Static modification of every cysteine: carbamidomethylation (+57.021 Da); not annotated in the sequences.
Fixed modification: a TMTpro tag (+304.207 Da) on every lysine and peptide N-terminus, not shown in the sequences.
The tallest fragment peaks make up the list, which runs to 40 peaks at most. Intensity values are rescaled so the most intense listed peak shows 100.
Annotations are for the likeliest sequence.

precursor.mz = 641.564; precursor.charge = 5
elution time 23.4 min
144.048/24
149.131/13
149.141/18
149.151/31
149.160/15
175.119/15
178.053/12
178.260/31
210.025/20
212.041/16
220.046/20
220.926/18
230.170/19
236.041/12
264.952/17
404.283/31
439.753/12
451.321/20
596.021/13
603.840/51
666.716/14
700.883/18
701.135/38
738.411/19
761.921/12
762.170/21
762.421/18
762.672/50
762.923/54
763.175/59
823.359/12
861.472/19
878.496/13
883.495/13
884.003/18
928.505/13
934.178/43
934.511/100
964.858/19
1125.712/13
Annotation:
- 175.119: y1
- 404.283: b1
- 439.753: y7(2+)
- 596.021: b11(3+)
- 603.840: y10(2+)
- 666.716: b13(3+)
- 738.411: b15(3+)
- 861.472: y7-NH3
- 878.496: y7
- 883.495: b19(3+)
- 934.178: y22(3+)
- 934.511: y22(3+) iso1
Proposed peptides:
- VPASQPRPESKPDSQIPPQRPQR, 0.90
Mods: only the fixed ones
Molecular formula: C127[13C]14H233N39[15N]4O41
Calculated monoisotopic mass: 3202.7820 Da
Matched intensity: 35%
Species: Mus musculus
Observed mass: 3202.784 Da

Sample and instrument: Species sampled: Mus musculus. The digestion used trypsin. Spectra were acquired by HCD fragmentation; the instrument was Orbitrap Fusion Lumos.